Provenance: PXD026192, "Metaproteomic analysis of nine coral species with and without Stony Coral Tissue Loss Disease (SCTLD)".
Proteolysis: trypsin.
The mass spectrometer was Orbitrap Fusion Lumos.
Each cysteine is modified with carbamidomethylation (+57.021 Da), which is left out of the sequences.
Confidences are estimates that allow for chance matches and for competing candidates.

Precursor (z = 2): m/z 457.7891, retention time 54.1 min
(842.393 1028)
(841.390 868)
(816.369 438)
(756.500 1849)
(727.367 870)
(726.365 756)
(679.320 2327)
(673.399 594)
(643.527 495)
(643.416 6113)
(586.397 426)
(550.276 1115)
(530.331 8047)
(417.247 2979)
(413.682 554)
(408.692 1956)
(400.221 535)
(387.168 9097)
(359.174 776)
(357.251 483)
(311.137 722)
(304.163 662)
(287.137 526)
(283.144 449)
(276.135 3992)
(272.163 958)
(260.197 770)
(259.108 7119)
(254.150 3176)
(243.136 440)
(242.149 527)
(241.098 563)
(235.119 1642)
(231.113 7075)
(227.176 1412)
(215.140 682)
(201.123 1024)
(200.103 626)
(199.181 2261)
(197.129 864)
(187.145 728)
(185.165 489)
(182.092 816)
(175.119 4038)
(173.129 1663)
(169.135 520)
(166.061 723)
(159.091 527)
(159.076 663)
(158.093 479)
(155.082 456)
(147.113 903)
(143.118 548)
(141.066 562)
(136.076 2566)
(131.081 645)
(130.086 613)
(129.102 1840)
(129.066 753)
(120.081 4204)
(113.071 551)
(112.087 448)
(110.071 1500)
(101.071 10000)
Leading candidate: GTILLLER [confident]
Mods: none | Formula: C41H75N11O12 | Theoretical neutral mass: 913.5597 Da | Matched intensity: 28% | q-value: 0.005 | Precursor neutral mass: 913.564 Da
Matched peaks:
(842.393 1028) (?)
(841.390 868) (?)
(816.369 438) (?)
(756.500 1849) (y6)
(727.367 870) (?)
(726.365 756) (?)
(679.320 2327) (?)
(673.399 594) (?)
(643.527 495) (?)
(643.416 6113) (y5)
(586.397 426) (?)
(550.276 1115) (?)
(530.331 8047) (y4)
(417.247 2979) (y3)
(413.682 554) (?)
(408.692 1956) (?)
(400.221 535) (y3-NH3)
(387.168 9097) (?)
(359.174 776) (?)
(357.251 483) (?)
(311.137 722) (?)
(304.163 662) (y2)
(287.137 526) (y2-NH3)
(283.144 449) (?)
(276.135 3992) (?)
(272.163 958) (b3)
(260.197 770) (?)
(259.108 7119) (?)
(254.150 3176) (b3-H2O)
(243.136 440) (?)
(242.149 527) (?)
(241.098 563) (?)
(235.119 1642) (?)
(231.113 7075) (?)
(227.176 1412) (?)
(215.140 682) (?)
(201.123 1024) (?)
(200.103 626) (?)
(199.181 2261) (?)
(197.129 864) (?)
(187.145 728) (?)
(185.165 489) (?)
(182.092 816) (?)
(175.119 4038) (y1)
(173.129 1663) (?)
(169.135 520) (?)
(166.061 723) (?)
(159.091 527) (?)
(159.076 663) (b2)
(158.093 479) (y1-NH3)
(155.082 456) (?)
(147.113 903) (?)
(143.118 548) (?)
(141.066 562) (b2-H2O)
(136.076 2566) (?)
(131.081 645) (a2)
(130.086 613) (?)
(129.102 1840) (?)
(129.066 753) (?)
(120.081 4204) (?)
(113.071 551) (?)
(112.087 448) (imm. R-NH3)
(110.071 1500) (?)
(101.071 10000) (?)